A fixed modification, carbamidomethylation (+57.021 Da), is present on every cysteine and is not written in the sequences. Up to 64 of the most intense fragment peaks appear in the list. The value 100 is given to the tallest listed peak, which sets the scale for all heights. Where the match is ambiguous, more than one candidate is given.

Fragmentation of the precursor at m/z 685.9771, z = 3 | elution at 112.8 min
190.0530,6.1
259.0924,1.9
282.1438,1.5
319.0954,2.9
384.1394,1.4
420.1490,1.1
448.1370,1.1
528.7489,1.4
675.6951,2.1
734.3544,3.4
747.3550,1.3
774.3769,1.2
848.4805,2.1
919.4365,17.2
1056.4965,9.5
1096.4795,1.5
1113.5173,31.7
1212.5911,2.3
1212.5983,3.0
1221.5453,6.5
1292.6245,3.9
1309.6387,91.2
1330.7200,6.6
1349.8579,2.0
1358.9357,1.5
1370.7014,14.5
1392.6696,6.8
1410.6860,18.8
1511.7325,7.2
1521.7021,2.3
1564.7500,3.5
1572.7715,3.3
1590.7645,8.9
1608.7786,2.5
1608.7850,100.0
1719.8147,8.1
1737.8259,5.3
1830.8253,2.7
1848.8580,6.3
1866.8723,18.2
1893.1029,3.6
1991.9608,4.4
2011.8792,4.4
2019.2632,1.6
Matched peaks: 734.35 -> y6, 919.44 -> y8, 1056.50 -> y9, 528.75 -> y9^2, 1113.52 -> y10, 1212.59 -> y11, 1309.64 -> y12, 1410.69 -> y13, 1511.73 -> y14, 1608.79 -> y15, 1737.83 -> y16, 1866.87 -> y17, 190.05 -> b1, 319.10 -> b2, 448.14 -> b3, 1392.67 -> y13-18, 1590.76 -> y15-18, 1719.81 -> y16-18, 1848.86 -> y17-18, 384.14 -> b3-64, 259.09 -> internal EE
Proposed peptide: (ac)-M(ox)EEPTTPVGHNASTSHFR
Conf.: 0.99
Calculated monoisotopic mass: 2054.9116 Da
Precursor error: -1.0 ppm
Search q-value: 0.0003
Protein match: LysM domain-containing protein (PHYPA_008345, A0A2K1KDW3)
Location: 1-18
Taxon: Physcomitrium patens
Stretches of unproven order: N11-A12, S13-R18

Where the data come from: The sample material stems from Physcomitrium patens. Protein cleavage by trypsin. Spectrometer: LTQ Orbitrap Velos.